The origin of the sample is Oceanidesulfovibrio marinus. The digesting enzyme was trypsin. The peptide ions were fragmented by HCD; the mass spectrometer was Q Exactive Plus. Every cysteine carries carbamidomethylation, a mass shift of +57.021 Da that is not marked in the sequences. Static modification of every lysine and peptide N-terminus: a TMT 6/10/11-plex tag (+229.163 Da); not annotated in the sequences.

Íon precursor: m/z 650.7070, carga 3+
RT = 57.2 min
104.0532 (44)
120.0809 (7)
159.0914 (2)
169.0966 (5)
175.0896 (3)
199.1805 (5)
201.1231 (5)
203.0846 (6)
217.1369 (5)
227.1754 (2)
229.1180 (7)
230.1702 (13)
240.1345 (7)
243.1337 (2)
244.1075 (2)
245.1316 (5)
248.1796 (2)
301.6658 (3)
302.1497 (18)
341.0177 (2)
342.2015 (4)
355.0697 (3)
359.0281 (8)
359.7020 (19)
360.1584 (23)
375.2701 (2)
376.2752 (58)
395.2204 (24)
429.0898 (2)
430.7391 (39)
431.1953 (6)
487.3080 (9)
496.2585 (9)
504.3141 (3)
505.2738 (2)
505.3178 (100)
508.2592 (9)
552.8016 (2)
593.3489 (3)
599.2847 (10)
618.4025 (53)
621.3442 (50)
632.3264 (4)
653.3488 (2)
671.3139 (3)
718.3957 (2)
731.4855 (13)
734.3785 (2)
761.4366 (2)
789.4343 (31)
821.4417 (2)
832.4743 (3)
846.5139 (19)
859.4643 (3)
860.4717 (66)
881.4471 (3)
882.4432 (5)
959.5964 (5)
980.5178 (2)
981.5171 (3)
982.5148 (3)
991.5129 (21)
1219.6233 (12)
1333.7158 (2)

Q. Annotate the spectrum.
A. 376.2752 = y1; 505.3178 = y2; 618.4025 = y3; 731.4855 = y4; 846.5139 = y5; 959.5964 = y6; 508.2592 = b2; 621.3442 = b3; 718.3957 = b4; 789.4343 = b5; 860.4717 = b6; 991.5129 = b7; 1219.6233 = b9; 487.3080 = y2-H2O; 593.3489 = a3; 761.4366 = a5; 832.4743 = a6; 169.0966 = internal PA; 175.0896 = internal AM-CO; 199.1805 = internal LL-CO; 201.1231 = internal LD-CO; 203.0846 = internal AM; 217.1369 = internal ML-CO; 227.1754 = internal LL; 229.1180 = internal LD; 240.1345 = internal PAA; 243.1337 = internal LE; 245.1316 = internal ML; 342.2015 = internal LDL; 360.1584 = internal MLD; 431.1953 = internal AMLD; 599.2847 = internal PAAMLD; 104.0532 = immonium M; 230.1702 = tag ion

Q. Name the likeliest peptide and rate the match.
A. {"DYLPAAMLDLLEK": "99%"}